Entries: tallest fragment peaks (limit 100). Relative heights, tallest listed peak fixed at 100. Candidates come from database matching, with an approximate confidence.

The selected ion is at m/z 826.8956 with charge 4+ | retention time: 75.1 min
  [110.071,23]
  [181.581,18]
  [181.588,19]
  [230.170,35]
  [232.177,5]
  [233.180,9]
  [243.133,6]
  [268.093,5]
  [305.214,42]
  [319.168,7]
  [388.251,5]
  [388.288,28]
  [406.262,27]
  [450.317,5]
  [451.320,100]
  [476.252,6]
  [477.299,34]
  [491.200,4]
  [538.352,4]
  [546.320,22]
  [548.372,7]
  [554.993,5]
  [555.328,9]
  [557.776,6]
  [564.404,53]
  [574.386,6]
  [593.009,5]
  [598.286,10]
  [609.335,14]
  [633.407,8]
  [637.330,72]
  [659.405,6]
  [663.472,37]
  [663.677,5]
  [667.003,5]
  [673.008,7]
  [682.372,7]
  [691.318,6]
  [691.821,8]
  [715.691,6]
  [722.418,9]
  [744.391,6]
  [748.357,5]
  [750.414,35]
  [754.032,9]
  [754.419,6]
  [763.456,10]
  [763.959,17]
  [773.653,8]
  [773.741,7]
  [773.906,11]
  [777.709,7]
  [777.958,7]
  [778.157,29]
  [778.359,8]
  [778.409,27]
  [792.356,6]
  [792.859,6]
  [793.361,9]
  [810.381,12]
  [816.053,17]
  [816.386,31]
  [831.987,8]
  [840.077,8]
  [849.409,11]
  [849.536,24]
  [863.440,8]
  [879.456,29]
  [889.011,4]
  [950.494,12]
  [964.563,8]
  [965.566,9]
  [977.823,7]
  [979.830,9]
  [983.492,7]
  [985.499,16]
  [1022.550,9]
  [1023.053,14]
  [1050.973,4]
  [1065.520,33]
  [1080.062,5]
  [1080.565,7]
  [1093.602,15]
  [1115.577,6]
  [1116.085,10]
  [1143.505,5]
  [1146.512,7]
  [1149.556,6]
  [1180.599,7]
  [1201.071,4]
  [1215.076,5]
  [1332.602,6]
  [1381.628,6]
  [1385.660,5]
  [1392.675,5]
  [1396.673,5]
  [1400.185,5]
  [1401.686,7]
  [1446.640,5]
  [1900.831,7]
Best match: [TMTpro]-TAC[Carbamidomethyl]IEADT[Phospho]S[Phospho]DNHK[TMTpro]EDADVIK[TMTpro]
ID confidence: almost certain
Modifications: a TMTpro tag on the N-terminus, carbamidomethylation on C3, phosphorylation on T8, phosphorylation on S9, a TMTpro tag on K13 and a TMTpro tag on K20; Calculated monoisotopic mass: 3303.5553 Da; Explained intensity: 49%; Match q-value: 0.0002; Source protein: CRAL/TRIO domain-containing protein, putative (PF3D7_0626400, C6KTA0); Location: 359-378; Taxon: Plasmodium falciparum; Observed mass: 3303.553 Da; Residues the ladder does not order: T8-D10, A16-D17
Peak identities: {"y1 +K[TMTpro]": 451.32, "y2 +I": 564.40, "y3 +V": 663.47, "y5 +AD": 849.54, "y6 +D": 964.56, "y7 +E": 1093.60, "y8^2 +K[TMTpro]": 763.46, "y9^2 +H": 831.99, "y9^3": 554.99, "y10^2 +N": 889.01, "y10^3": 593.01, "b1 +[TMTpro]-T": 406.26, "b2 +A": 477.30, "b3 +C[Carbamidomethyl]": 637.33, "b4 +I": 750.41, "b5 +E": 879.46, "b6 +A": 950.49, "b7 +D": 1065.52, "a3": 609.34, "a4": 722.42, "IE internal": 243.13, "imm(H)": 110.07, "tag ion": 305.21, "y9^3 iso1": 555.33, "y8^2 iso1": 763.96, "y6 iso1": 965.57}

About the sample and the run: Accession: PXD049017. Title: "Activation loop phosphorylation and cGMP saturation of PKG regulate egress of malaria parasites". The biological source of the sample is Plasmodium falciparum 3D7. Recorded for this sample: strain: 3D7; material: schizonts; treatment: compound 2 for 2 h then washout for 15 min; extract: phosphopeptides (SMOAC TiO2 and Fe-NTA), high pH reversed-phase fraction; tmt mix: PKG-GFP control, pkg T695A and pkg T695E lines (rapamycin treated), 3 biological x 2 technical replicates; fraction: 4. enzyme=trypsin. Instrument used: Orbitrap Eclipse. Fragmentation used: HCD.